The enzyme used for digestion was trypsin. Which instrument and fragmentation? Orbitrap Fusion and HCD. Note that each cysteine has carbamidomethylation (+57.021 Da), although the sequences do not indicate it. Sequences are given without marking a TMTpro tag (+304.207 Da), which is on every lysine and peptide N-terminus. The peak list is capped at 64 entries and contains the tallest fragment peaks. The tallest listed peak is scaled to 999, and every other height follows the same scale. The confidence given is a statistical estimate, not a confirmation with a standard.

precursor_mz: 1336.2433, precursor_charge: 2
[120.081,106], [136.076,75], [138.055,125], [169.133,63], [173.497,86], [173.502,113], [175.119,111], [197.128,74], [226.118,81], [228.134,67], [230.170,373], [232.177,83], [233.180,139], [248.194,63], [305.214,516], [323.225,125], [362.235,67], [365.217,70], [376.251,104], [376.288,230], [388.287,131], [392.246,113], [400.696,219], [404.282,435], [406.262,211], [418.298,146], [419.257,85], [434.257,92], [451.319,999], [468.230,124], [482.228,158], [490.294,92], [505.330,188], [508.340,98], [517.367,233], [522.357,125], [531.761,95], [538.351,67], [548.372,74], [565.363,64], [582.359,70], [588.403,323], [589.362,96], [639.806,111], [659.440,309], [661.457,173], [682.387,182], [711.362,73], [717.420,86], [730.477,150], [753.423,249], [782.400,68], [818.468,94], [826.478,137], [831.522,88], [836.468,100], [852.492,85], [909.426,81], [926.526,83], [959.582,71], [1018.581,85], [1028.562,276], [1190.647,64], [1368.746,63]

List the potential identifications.
- VIAAATQCALSTSQLVACAK [0.99]

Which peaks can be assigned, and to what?
451.319: y1
305.214: cleaved tag
404.282: b1
588.403: b3
659.440: b4
753.423: y4
517.367: b2
376.288: a1
505.330: y2-17
682.387: y3
730.477: b5
522.357: y2
831.522: b6
852.492: y5
959.582: b7
1190.647: b9
1368.746: y10

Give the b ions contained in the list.
b1, b2, b3, b4, b5, b6, b7 and b9.

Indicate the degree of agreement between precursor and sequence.
The m/z calculates to 1336.2420, so the error is +1.0 ppm.

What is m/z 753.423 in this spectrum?
mz=753.423; ion=y4; description=the last 4 residues (ACAK), charge 1+

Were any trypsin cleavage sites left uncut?
None.